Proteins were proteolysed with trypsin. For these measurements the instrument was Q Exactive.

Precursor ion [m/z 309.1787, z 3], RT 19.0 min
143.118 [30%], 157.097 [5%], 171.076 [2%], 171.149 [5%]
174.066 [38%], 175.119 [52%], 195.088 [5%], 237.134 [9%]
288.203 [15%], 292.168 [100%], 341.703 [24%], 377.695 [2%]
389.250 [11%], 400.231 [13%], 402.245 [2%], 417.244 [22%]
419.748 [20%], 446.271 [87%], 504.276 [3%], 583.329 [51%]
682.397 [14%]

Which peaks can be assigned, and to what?
ion	m/z
int GV	157.097
y(1)	175.119
int HG	195.088
int VH	237.134
y(5)++	292.168
y(6)++	341.703
y(3)	389.250
y(8)++	419.748
y(4)	446.271
y(5)	583.329
y(6)	682.397

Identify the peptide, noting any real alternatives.
SGVVHGLTR
Confidence in the match: 99%

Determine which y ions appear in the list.
y1, y3, y4, y5, y6 and y8.

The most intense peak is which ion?
mz=292.168; ion=y(5)++; description=the last 5 residues (HGLTR), charge 2+

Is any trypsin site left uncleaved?
Missed sites: 0.

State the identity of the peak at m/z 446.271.
The peak at m/z 446.271 belongs to y(4), i.e. the last 4 residues (GLTR), charge 1+.